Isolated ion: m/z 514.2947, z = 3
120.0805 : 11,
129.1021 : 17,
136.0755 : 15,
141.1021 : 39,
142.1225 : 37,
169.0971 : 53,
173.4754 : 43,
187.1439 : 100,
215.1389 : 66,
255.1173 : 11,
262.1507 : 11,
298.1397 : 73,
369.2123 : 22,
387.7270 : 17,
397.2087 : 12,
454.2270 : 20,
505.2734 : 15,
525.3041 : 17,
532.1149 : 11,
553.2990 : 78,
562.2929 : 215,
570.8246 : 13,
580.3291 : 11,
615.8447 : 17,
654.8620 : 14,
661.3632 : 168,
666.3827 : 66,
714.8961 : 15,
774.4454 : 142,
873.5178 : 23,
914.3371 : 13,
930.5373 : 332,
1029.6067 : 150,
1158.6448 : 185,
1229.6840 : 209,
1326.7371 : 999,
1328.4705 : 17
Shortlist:
- ITPAEVGVLVGKDRS, 0.99
Calculated mass: 1539.8621 Da | Precursor error: +0.1 ppm | Bonds covered: 11 of 14 | Measured neutral mass: 1539.862 Da | Order taken from the database: I1-T2, K12-D13, R14-S15
Annotation: 262.1507 (y2) | 505.2734 (y4) | 562.2929 (y5) | 661.3632 (y6) | 774.4454 (y7) | 387.7270 (y7^2+) | 873.5178 (y8) | 930.5373 (y9) | 1029.6067 (y10) | 1158.6448 (y11) | 1229.6840 (y12) | 1326.7371 (y13) | 215.1389 (b2) | 570.8246 (y11-H2O^2+) | 654.8620 (y13-H2O^2+) | 187.1439 (a2) | 141.1021 (int PA-CO) | 169.0971 (int PA) | 298.1397 (int PAE) | 397.2087 (int PAEV) | 454.2270 (int PAEVG) | 553.2990 (int PAEVGV)

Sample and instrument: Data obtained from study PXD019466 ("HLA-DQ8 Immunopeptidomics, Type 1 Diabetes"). The material is from Homo sapiens. Conditions of this sample: material: B lymphoblastoid cells (EBV-transformed), HLA-DQ8 immunopurified peptides; extract: anti-HLA-DQ immunoaffinity, acid elution. Take into account that no protease digestion was applied to these peptides. Acquired on Orbitrap Fusion.